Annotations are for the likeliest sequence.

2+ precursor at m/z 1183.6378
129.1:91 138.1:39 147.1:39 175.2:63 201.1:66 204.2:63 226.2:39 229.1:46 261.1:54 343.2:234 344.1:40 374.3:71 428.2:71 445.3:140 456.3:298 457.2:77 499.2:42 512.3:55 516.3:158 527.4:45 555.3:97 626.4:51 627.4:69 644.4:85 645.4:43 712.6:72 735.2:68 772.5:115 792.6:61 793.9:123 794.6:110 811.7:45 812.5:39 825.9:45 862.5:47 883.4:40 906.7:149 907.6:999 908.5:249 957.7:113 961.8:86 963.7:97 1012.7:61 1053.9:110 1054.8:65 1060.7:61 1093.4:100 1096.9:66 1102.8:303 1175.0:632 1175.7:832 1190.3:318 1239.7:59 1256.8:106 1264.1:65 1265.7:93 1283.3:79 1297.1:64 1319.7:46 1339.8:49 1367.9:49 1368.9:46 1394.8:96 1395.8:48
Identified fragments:
- y1+ +K, 147.1
- y2+ +N, 261.1
- y3+ +L, 374.3
- y4+ +A, 445.3
- y5+ +A, 516.3
- y6+ +Q, 644.4
- y7+ +K, 772.5
- y16++, 906.7
- y18++ +LV, 1012.7
- b2+ +DI, 229.1
- b3+ +N, 343.2
- b4+ +L, 456.3
- b5+ +V, 555.3
- b11+, 1265.7
- b12+ +E, 1394.8
- b17++, 961.8
- b19++ +AL, 1053.9
- y1-H2O+, 129.1
- y5-NH3+, 499.2
- y6-H2O+, 626.4
- y6-NH3+, 627.4
- y8-H2O+, 883.4
- a2+, 201.1
- a5+, 527.4
- parent-H2O++, 1175.0
- b4+ isotope, 457.2
- y6+ isotope, 645.4
- b12+ isotope, 1395.8
Sequence: DINLVPTRQEVEAEKQAALNK 99%
PTMs: none
Theoretical neutral mass: 2365.2601 Da
Mass error: +0.4 ppm
Cleavages seen: 13 of 20
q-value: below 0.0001
From protein: Pleckstrin homology domain-containing family A member 6 (Plekha6, Q7TQG1)
Location: 871-891
Precursor neutral mass: 2365.261 Da
Order not shown by the fragments: D1-I2, P6-V11, A13-E14

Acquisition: This sample is of Mus musculus origin. The sample: strain: TX1072 female embryonic stem cell line or derived clone; material: embryonic stem cell nuclear extract; extract: anti-FLAG immunoprecipitation, on-bead digest. Protease: trypsin. These are HCD spectra acquired on Orbitrap Fusion. MS2 resolution: low (0.5 m/z tolerance).